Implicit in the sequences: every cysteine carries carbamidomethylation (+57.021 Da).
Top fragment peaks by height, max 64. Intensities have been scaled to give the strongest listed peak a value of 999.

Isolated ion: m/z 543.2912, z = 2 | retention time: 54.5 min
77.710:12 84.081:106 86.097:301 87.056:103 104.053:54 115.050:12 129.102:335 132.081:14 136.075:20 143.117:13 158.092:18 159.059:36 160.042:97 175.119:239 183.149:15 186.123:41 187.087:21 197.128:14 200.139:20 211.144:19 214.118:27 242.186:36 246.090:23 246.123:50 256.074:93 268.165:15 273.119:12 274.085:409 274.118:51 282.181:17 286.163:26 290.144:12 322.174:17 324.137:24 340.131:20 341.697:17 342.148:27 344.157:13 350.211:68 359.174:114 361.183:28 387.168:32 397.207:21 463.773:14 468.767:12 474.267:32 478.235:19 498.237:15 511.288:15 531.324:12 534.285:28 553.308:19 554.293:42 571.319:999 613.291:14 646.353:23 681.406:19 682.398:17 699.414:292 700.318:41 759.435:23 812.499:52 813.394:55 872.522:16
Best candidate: [Formyl]-MNIKPLADR
How sure: fairly confident, 90%
Modifications: formylation on the N-terminus
Elemental formula: C46H80N14O14S
Bonds covered: 8 of 8
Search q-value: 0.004
From protein: Co-chaperonin GroES (groS, D8DZI5)
Residues: 1-9
Species: Segatella baroniae
Order taken from the database: none
Peaks accounted for: 84.081 imm. K-NH3 | 86.097 imm. L/I | 87.056 imm. N | 104.053 imm. M | 158.092 y1-NH3 | 160.042 b1 | 175.119 y1 | 183.149 int PL-CO | 211.144 int PL | 242.186 int IK | 246.090 a2 | 256.074 b2-H2O | 273.119 y2-NH3 | 274.085 b2 | 282.181 int PLA | 286.163 y5++ | 290.144 y2 | 341.697 y6-NH3++ | 344.157 y3-NH3 | 350.211 y6++ | 359.174 a3 | 361.183 y3 | 387.168 b3 | 397.207 int PLAD | 463.773 y8++ | 474.267 y4 | 498.237 b4-NH3 | 534.285 precursor-H2O++ | 553.308 y5-H2O | 554.293 y5-NH3 | 571.319 y5 | 681.406 y6-H2O | 699.414 y6 | 812.499 y7

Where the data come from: Source species: Segatella baroniae B14. Enzyme: trypsin. The measurements used Q Exactive HF as the mass spectrometer and HCD for fragmentation.